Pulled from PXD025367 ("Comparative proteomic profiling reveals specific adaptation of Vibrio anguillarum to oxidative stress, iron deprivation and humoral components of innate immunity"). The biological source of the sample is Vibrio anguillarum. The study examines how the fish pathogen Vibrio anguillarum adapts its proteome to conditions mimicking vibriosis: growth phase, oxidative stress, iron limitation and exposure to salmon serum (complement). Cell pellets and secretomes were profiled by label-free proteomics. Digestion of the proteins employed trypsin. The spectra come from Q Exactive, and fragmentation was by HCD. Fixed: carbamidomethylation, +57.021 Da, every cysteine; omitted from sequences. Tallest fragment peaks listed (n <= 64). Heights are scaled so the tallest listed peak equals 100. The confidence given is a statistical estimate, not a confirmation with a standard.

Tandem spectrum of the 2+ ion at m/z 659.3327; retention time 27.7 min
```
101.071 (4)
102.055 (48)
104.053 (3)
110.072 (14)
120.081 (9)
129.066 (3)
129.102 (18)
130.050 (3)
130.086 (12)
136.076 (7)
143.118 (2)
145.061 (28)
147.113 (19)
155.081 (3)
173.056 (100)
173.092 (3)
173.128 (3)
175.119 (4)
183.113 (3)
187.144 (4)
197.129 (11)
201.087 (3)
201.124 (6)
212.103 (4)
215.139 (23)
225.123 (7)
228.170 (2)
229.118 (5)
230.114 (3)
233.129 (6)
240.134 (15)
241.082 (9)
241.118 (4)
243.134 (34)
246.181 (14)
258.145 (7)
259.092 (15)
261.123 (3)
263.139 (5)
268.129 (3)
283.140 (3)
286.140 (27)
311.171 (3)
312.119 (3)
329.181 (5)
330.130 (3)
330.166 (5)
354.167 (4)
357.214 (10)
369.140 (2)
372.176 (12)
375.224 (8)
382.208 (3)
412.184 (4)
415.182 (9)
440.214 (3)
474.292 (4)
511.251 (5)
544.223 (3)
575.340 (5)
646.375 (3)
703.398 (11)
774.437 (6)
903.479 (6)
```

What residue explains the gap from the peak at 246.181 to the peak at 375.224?
gap=129.043; residue=glutamate (E); residue mass=129.043

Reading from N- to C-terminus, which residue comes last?
The residue is lysine (K).

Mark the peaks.
b1 = 173.056 | imm E = 102.055 | internal LE = 243.134 | a1 = 145.061 | b2 = 286.140 | internal LE-28 = 215.139 | y1 = 147.113 | y1-18 = 129.102 | internal EE = 259.092 | y2 = 246.181 | internal LEE = 372.176 | y1-17 = 130.086 | y7 = 703.398 | y3-18 = 357.214 | b3 = 415.182 | internal EE-18 = 241.082 | y3 = 375.224 | a2 = 258.145 | internal LE-18 = 225.123 | internal TV = 201.124 | y9 = 903.479 | y8 = 774.437 | internal VE = 229.118 | y5 = 575.340 | internal GATV = 329.181 | internal TVE = 330.166 | internal GAT-18 = 212.103 | y4 = 474.292 | internal AG-28 = 101.071 | internal LEE-18 = 354.167 | internal EA = 201.087 | internal EEA-18 = 312.119 | internal TV-28 = 173.128 | internal AT = 173.092 | y6 = 646.375 | internal GAT = 230.114 | internal EEA = 330.130 | internal AG = 129.066 | b2-18 = 268.129 | internal AT-18 = 155.081 | internal TV-18 = 183.113 | b4 = 544.223 | y2-18 = 228.170

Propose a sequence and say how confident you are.
[+43.0058]-ELEEAGATVEVK (0.90)